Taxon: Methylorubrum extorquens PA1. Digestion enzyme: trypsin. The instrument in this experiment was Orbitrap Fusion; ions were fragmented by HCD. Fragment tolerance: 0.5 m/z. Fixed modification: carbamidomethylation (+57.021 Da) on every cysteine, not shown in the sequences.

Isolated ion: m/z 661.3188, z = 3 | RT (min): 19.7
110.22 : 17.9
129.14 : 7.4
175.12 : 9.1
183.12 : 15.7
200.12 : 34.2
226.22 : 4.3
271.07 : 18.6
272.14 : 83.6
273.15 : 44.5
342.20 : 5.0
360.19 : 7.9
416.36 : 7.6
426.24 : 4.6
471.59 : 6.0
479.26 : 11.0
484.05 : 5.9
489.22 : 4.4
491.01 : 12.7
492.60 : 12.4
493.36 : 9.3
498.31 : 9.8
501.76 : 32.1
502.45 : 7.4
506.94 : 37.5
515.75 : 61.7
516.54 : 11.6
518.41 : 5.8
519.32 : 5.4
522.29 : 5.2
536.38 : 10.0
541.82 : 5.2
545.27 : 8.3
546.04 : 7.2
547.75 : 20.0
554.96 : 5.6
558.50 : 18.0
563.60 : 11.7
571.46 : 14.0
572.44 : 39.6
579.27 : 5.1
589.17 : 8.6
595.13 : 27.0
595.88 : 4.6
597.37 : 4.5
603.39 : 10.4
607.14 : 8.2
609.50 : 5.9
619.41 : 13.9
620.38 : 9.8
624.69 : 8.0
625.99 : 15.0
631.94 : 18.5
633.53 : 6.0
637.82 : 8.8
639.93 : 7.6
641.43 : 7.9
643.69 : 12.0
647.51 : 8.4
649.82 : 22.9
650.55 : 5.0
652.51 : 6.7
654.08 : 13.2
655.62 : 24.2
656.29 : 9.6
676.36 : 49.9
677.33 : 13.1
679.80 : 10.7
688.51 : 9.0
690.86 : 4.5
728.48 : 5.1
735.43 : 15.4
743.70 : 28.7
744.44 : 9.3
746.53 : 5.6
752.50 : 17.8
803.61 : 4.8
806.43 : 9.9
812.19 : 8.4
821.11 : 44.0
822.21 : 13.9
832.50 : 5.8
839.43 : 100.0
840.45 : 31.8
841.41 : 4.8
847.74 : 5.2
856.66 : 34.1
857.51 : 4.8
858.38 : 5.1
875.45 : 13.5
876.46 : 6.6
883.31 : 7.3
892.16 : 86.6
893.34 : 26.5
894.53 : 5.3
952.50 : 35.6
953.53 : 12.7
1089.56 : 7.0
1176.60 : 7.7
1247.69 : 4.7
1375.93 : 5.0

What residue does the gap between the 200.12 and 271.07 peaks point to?
A gap of 70.95 fits alanine (A), residue mass 71.04.

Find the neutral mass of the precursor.
By the relation M = (m/z − 1.00728) × 3, M is 1980.935 Da.

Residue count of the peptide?
18 residues long.

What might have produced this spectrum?
* AQAAHQQASHLYGQMANR, probability 0.99

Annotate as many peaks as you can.
y(1) 175.12
y(3) 360.19
y(5) 619.41
y(6) 676.36
y(7) 839.43
y(8) 952.50
y(9) 1089.56
y(9)++ 545.27
y(10) 1176.60
y(11) 1247.69
y(12)++ 688.51
y(13)++ 752.50
y(14)++ 821.11
y(14)+++ 547.75
y(15)++ 856.66
y(15)+++ 571.46
y(16)++ 892.16
y(16)+++ 595.13
y(17)+++ 637.82
b(2) 200.12
b(3) 271.07
b(5) 479.26
b(7) 735.43
b(8) 806.43
b(10)++ 515.75
b(11)++ 572.44
b(12)++ 654.08
b(14)++ 746.53
b(17)+++ 603.39
y(2)-NH3 272.14
b(2)-NH3 183.12
b(9)-H2O 875.45
b(10)-H2O++ 506.94
b(15)++ or y(14)-H2O++ 812.19
precursor-H2O+++ 655.62
Imm-H 110.22
y(6) 13C 677.33
y(7) 13C 840.45
y(8) 13C 953.53

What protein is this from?
NAD(P)/FAD-dependent oxidoreductase (KEC54_14885, A0AAX3W9I3), residues 340 to 357; number of other genes with the same peptide: 2.

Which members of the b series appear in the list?
b2, b3, b5, b7, b8, b10, b11, b12, b14 and b17.